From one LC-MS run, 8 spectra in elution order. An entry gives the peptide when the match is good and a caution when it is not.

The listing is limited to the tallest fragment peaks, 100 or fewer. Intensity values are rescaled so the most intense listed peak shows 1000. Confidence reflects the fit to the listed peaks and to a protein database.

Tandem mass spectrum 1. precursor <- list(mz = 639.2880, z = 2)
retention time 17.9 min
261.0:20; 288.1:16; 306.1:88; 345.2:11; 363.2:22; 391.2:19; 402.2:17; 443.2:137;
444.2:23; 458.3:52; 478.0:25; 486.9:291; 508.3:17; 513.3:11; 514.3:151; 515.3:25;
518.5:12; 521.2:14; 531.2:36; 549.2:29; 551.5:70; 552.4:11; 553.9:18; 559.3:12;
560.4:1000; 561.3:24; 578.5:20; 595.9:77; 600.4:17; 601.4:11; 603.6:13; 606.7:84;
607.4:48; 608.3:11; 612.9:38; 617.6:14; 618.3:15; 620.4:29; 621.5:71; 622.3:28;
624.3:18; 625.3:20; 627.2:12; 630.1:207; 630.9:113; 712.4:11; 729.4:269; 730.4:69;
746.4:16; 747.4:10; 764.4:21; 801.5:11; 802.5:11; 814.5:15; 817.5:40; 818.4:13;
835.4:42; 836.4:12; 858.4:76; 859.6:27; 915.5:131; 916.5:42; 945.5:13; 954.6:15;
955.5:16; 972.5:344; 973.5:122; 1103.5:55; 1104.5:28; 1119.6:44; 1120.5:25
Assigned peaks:
| m/z | ion |
|---|---|
| 306.1 | y2 or b3 |
| 363.2 | b4 |
| 443.2 | y3 |
| 444.2 | y3 M+1 |
| 458.3 | y8^2 |
| 486.9 | y9^2 or b10^2 |
| 514.3 | y4 |
| 515.3 | y4 M+1 |
| 531.2 | b6-H2O |
| 549.2 | b6 |
| 560.4 | y10^2 |
| 595.9 | y11^2 |
| 625.3 | y5-NH3 |
| 630.1 | precursor-H2O^2 |
| 729.4 | y6 |
| 730.4 | y6 M+1 |
| 764.4 | b8 |
| 817.5 | b9-H2O |
| 835.4 | b9 |
| 836.4 | b9 M+1 |
| 858.4 | y7 |
| 859.6 | y7 M+1 |
| 915.5 | y8 |
| 916.5 | y8 M+1 |
| 972.5 | y9 |
| 973.5 | y9 M+1 |
| 1103.5 | b11 |
| 1104.5 | b11 M+1 |
| 1119.6 | y10 |
| 1120.5 | y10 M+1 |
Candidate peptides:
#1 SAFGGESQAHMR (99%)
Elemental formula: C52H80N18O18S; Calculated monoisotopic mass: 1276.5619 Da; Precursor neutral mass: 1276.561 Da

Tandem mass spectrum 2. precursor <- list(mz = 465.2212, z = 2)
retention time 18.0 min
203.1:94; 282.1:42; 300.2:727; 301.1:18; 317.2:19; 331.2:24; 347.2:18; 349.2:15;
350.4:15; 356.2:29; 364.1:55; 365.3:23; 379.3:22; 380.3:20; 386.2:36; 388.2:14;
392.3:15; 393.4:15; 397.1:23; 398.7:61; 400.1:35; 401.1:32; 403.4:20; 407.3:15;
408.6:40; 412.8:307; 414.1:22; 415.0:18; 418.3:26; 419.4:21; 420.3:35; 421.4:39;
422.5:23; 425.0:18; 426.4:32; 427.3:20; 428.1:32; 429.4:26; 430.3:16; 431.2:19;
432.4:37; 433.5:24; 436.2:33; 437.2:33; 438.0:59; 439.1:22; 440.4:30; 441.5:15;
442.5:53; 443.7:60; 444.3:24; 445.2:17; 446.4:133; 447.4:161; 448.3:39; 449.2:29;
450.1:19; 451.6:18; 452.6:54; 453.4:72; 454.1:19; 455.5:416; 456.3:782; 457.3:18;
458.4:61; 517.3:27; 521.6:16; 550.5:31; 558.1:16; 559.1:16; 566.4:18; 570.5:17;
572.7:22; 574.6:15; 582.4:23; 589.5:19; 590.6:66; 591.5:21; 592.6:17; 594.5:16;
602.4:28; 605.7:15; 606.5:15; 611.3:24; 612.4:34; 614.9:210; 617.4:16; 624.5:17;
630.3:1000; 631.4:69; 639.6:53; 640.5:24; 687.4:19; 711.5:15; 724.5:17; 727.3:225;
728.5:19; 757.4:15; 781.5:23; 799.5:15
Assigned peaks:
| m/z | ion |
|---|---|
| 203.1 | y2 |
| 282.1 | y3-H2O |
| 300.2 | y3 |
| 412.8 | b7^2 |
| 456.3 | precursor-H2O^2 |
| 517.3 | b4 |
| 630.3 | b5 |
| 631.4 | b5 M+1 |
| 727.3 | b6 |
| 728.5 | b6 M+1 |
Candidate peptides:
#1 YSHEIPPS (30%)
#2 another sequence or form (70%)
Precursor neutral mass: 928.428 Da

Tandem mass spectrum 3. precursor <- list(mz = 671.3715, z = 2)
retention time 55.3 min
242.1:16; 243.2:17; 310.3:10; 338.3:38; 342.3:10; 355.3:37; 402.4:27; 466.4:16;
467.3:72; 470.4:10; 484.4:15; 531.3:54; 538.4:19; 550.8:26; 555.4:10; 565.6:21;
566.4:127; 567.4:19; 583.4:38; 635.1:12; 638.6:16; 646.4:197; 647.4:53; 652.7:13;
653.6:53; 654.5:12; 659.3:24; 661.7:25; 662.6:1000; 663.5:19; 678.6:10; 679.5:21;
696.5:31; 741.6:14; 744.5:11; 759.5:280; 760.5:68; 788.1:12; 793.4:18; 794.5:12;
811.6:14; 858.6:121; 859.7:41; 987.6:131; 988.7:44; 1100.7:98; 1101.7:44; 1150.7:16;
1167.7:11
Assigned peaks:
| m/z | ion |
|---|---|
| 338.3 | b3-NH3 |
| 355.3 | b3 |
| 402.4 | y3 |
| 467.3 | b4-NH3 |
| 531.3 | y4 |
| 550.8 | y9^2 |
| 566.4 | b5-NH3 |
| 567.4 | b5-NH3 M+1 |
| 583.4 | b5 |
| 646.4 | y5 |
| 647.4 | y5 M+1 |
| 662.6 | precursor-H2O^2 |
| 679.5 | b6-NH3 |
| 696.5 | b6 |
| 759.5 | y6 |
| 760.5 | y6 M+1 |
| 858.6 | y7 |
| 859.7 | y7 M+1 |
| 987.6 | y8 |
| 988.7 | y8 M+1 |
| 1100.7 | y9 |
| 1101.7 | y9 M+1 |
| 1167.7 | b10 |
Candidate peptides:
#1 QLIEVIDENIR (99%)
Elemental formula: C58H100N16O20; Calculated monoisotopic mass: 1340.7300 Da; Precursor neutral mass: 1340.728 Da

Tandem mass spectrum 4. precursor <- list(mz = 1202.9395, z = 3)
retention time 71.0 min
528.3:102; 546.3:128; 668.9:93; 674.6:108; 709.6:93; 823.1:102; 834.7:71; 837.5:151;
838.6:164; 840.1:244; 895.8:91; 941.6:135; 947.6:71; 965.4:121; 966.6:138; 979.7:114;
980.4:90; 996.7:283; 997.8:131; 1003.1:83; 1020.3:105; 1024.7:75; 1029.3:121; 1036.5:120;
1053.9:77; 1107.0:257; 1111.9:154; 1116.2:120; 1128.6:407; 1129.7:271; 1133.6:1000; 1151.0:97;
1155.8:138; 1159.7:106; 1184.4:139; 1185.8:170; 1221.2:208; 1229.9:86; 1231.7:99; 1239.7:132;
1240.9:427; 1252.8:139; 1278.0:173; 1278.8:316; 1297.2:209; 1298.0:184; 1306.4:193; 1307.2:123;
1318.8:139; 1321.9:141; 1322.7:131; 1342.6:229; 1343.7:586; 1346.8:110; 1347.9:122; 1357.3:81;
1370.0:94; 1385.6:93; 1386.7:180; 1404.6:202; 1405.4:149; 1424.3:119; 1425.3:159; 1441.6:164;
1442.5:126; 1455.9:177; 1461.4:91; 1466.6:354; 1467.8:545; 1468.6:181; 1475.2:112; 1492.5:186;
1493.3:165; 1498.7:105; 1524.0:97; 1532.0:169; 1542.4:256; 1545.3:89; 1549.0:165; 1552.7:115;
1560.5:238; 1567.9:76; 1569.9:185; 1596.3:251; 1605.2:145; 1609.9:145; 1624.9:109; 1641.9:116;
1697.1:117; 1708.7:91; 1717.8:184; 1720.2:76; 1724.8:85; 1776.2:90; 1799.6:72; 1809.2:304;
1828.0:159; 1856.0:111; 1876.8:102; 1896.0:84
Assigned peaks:
| m/z | ion |
|---|---|
| 546.3 | y6 |
| 674.6 | y7 |
| 709.6 | b8-NH3 |
| 837.5 | y8 |
| 965.4 | y9 |
| 996.7 | b11 |
| 997.8 | b11 M+1 |
| 1053.9 | b12 |
| 1128.6 | y10 |
| 1129.7 | y10 M+1 |
| 1133.6 | b24^2 |
| 1278.0 | y24^2 |
| 1306.4 | y25^2 |
| 1318.8 | b15-NH3 |
| 1321.9 | b27^2 |
| 1342.6 | y12 |
| 1441.6 | y28^2 |
| 1455.9 | y13 |
| 1569.9 | y14 |
| 1605.2 | y31^2 |
| 1809.2 | b19 |
| 1896.0 | b20 |
Candidate peptides:
#1 QGAAALITGNVGPNAMQTLSAANIDVYQYQGAGSVR (90%)
Elemental formula: C154H248N46O52S; Calculated monoisotopic mass: 3605.7896 Da; Precursor neutral mass: 3605.797 Da

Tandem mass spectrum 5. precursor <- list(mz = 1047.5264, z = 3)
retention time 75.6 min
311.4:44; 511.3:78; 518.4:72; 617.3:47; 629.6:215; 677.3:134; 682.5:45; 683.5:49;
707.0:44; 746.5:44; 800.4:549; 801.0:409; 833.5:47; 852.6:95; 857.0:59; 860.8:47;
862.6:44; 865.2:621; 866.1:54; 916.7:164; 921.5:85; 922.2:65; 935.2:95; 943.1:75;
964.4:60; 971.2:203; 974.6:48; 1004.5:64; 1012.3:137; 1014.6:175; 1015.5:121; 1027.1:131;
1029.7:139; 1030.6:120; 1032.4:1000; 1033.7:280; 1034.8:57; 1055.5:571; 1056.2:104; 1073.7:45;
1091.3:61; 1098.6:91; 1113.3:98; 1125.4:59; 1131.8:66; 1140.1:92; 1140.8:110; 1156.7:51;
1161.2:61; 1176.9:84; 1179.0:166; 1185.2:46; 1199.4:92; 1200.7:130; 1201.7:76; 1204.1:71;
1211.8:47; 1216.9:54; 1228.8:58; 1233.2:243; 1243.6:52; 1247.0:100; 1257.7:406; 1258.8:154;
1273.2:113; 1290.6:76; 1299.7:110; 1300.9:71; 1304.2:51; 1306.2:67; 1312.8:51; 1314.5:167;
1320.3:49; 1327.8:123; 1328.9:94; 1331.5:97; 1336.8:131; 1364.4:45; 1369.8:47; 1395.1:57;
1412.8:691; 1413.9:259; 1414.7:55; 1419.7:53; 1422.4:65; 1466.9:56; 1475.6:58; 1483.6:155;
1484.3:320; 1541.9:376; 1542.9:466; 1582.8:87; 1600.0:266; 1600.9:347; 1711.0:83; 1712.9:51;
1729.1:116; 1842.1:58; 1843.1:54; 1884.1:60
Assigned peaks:
| m/z | ion |
|---|---|
| 518.4 | y4 |
| 617.3 | y5 |
| 629.6 | y11^2 |
| 677.3 | b6 |
| 707.0 | b14^2 |
| 800.4 | y14^2 |
| 862.6 | b8 |
| 865.2 | y15^2 |
| 916.7 | y8 |
| 921.5 | y16^2 |
| 971.2 | y17^2 |
| 1014.6 | b10-H2O |
| 1015.5 | b10-H2O M+1 |
| 1029.7 | y9 |
| 1032.4 | b10 |
| 1055.5 | y19^2 |
| 1113.3 | b21^2 |
| 1140.1 | y21^2 |
| 1200.7 | b12 |
| 1201.7 | b12 M+1 |
| 1204.1 | y22^2 |
| 1257.7 | y11 |
| 1258.8 | y11 M+1 |
| 1299.7 | b13 |
| 1300.9 | b13 M+1 |
| 1314.5 | y24^2 |
| 1412.8 | b14 |
| 1413.9 | b14 M+1 |
| 1483.6 | b28^2 |
| 1541.9 | b15 |
| 1582.8 | y14-NH3 |
| 1600.0 | y14 |
| 1729.1 | y15 |
| 1842.1 | y16 |
| 1843.1 | y16 M+1 |
| 1884.1 | b18 |
Candidate peptides:
#1 AEEIAYGQGLPAVIEPNMPMIDAIVEDVR (99%)
Elemental formula: C138H222N34O45S2; Calculated monoisotopic mass: 3139.5570 Da; Precursor neutral mass: 3139.557 Da

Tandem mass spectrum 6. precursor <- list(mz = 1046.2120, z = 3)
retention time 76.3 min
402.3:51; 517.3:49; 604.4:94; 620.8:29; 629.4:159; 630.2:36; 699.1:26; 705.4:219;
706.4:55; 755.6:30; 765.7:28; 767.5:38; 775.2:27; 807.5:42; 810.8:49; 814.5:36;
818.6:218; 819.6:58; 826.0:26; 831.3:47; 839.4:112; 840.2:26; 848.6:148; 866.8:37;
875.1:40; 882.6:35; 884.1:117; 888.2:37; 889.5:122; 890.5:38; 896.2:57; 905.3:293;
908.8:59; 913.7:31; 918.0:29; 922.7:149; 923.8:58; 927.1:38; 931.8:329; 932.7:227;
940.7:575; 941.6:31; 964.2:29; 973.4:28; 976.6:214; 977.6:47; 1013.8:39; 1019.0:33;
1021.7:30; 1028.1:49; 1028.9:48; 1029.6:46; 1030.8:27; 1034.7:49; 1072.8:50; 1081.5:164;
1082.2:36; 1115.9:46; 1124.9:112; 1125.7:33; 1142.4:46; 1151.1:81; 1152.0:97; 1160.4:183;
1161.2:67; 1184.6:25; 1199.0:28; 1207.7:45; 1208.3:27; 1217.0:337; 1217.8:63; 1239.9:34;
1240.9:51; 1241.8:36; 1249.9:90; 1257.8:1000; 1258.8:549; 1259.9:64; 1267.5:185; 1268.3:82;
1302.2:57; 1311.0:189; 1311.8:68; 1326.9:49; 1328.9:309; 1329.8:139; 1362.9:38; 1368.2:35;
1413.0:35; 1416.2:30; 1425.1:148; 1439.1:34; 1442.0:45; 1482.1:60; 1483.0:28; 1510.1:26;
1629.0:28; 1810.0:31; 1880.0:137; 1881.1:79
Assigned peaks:
| m/z | ion |
|---|---|
| 402.3 | y3 |
| 517.3 | y4 |
| 604.4 | y5 |
| 629.4 | y12^2 |
| 705.4 | y6 |
| 706.4 | y6 M+1 |
| 807.5 | b7 |
| 814.5 | y16^2 |
| 818.6 | y7 |
| 819.6 | y7 M+1 |
| 839.4 | b15-H2O^2 |
| 848.6 | b15^2 |
| 888.2 | y17^2 |
| 889.5 | y8 |
| 890.5 | y8 M+1 |
| 905.3 | b16^2 |
| 931.8 | b17-H2O^2 |
| 940.7 | b17^2 |
| 976.6 | y9 |
| 977.6 | y9 M+1 |
| 1081.5 | b20^2 |
| 1124.9 | b21^2 |
| 1151.1 | b22-H2O^2 |
| 1160.4 | b22^2 |
| 1217.0 | b23^2 |
| 1249.9 | b11 |
| 1257.8 | y12 |
| 1258.8 | y12 M+1 |
| 1267.5 | b24^2 |
| 1311.0 | b25^2 |
| 1328.9 | y13 |
| 1329.8 | y13 M+1 |
| 1362.9 | b12 |
| 1425.1 | b27^2 |
| 1442.0 | y14 |
| 1880.0 | b17 |
| 1881.1 | b17 M+1 |
Candidate peptides:
#1 RIFSSTDLESLLM[Oxidation]GELAPLASAITSDINR (99%)
Elemental formula: C135H226N36O47S; Calculated monoisotopic mass: 3135.6122 Da; Precursor neutral mass: 3135.614 Da

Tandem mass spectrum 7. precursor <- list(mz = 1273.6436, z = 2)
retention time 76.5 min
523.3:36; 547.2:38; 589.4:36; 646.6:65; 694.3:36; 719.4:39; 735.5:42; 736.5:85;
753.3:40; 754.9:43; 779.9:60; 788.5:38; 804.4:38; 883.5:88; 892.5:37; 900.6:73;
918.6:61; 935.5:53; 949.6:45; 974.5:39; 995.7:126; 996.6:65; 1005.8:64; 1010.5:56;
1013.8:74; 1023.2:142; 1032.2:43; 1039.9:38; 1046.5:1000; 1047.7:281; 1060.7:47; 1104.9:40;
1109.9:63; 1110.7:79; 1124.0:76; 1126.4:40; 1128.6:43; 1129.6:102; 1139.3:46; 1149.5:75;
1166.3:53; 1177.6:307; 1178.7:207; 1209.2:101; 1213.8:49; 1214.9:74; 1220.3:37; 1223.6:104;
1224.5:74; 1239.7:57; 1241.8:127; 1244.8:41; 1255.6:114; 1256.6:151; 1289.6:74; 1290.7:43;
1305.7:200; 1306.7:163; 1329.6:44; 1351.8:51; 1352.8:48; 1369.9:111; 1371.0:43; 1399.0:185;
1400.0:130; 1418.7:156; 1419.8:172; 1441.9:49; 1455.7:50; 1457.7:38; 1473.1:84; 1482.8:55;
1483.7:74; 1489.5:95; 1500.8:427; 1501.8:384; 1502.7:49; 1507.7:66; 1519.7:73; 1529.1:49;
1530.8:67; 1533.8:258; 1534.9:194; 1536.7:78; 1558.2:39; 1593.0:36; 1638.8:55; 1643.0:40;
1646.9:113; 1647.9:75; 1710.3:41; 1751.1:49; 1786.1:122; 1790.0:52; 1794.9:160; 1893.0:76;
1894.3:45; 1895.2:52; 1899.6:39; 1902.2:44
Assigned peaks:
| m/z | ion |
|---|---|
| 523.3 | b5-H2O |
| 589.4 | y5 |
| 646.6 | y6 |
| 735.5 | b7-H2O |
| 736.5 | b7-NH3 |
| 883.5 | b8-NH3 |
| 892.5 | y8 |
| 900.6 | b8 |
| 949.6 | y9 |
| 995.7 | b9-H2O |
| 1013.8 | b9 |
| 1046.5 | y10 |
| 1047.7 | y10 M+1 |
| 1110.7 | b10-H2O |
| 1128.6 | b10 |
| 1177.6 | y11 |
| 1178.7 | y11 M+1 |
| 1213.8 | a11 |
| 1223.6 | b11-H2O |
| 1224.5 | b11-H2O M+1 |
| 1241.8 | b11 |
| 1305.7 | y12 |
| 1306.7 | y12 M+1 |
| 1351.8 | b12-H2O |
| 1369.9 | b12 |
| 1371.0 | b12 M+1 |
| 1418.7 | y13 |
| 1419.8 | y13 M+1 |
| 1482.8 | b13-H2O |
| 1500.8 | b13 |
| 1501.8 | b13 M+1 |
| 1533.8 | y14 |
| 1534.9 | y14 M+1 |
| 1646.9 | y15 |
| 1647.9 | y15 M+1 |
| 1786.1 | b16 |
| 1893.0 | y17 |
Candidate peptides:
#1 NTPLDIVFLDIQMPGMDGMAVLR (99%)
Elemental formula: C112H184N28O33S3; Calculated monoisotopic mass: 2545.2743 Da; Precursor neutral mass: 2545.273 Da

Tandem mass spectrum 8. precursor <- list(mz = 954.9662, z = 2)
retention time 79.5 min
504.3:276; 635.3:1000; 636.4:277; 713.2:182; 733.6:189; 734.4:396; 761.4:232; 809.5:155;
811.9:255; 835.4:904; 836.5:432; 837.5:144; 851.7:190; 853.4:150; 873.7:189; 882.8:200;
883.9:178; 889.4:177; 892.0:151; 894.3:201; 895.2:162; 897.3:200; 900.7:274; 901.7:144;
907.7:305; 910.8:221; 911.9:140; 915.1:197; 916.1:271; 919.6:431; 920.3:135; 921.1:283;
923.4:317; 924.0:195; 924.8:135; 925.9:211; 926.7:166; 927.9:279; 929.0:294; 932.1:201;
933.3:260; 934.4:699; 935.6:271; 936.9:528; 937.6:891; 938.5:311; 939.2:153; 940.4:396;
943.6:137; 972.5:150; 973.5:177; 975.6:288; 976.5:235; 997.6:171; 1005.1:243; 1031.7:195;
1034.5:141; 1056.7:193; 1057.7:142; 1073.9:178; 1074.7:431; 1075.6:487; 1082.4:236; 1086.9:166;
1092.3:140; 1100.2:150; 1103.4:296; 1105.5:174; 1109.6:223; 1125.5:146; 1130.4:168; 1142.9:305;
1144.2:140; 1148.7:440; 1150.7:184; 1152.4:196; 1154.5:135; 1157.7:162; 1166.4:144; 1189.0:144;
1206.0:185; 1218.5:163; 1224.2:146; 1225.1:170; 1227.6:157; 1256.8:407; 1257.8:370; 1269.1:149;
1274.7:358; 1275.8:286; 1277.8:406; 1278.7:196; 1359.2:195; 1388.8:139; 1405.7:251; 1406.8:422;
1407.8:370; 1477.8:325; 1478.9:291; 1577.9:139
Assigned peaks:
| m/z | ion |
|---|---|
| 504.3 | y4 |
| 635.3 | y5 |
| 636.4 | y5 M+1 |
| 734.4 | y6 |
| 761.4 | b7 |
| 835.4 | y7 |
| 836.5 | y7 M+1 |
| 934.4 | y8 |
| 975.6 | b9 |
| 1074.7 | b10 |
| 1148.7 | y10 |
| 1157.7 | b11-H2O |
| 1256.8 | b12-H2O |
| 1257.8 | b12-H2O M+1 |
| 1274.7 | b12 |
| 1275.8 | b12 M+1 |
| 1277.8 | y11 |
| 1278.7 | y11 M+1 |
| 1388.8 | b13-NH3 or y12-H2O |
| 1405.7 | b13 |
| 1406.8 | y12 |
| 1407.8 | y12 M+1 |
| 1477.8 | y13 |
| 1478.9 | y13 M+1 |
Candidate peptides:
#1 GFQVAEEDVVTVMLEDK (99%)
Elemental formula: C83H133N19O30S; Calculated monoisotopic mass: 1907.9186 Da; Precursor neutral mass: 1907.918 Da

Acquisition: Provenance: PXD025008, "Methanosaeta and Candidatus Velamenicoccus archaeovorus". Sample details: run type: fraction series; organism: Methanosaeta and Candidatus Velamenicoccus archaeovorus (enrichment culture); material: cells; medium: methanogenic medium with limonene as carbon source; fraction: gel slice 10. Proteins were proteolysed with trypsin. The measurements used LTQ Orbitrap Velos as the mass spectrometer and CID for fragmentation. Low-resolution MS/MS; allow 0.5 m/z on fragment masses.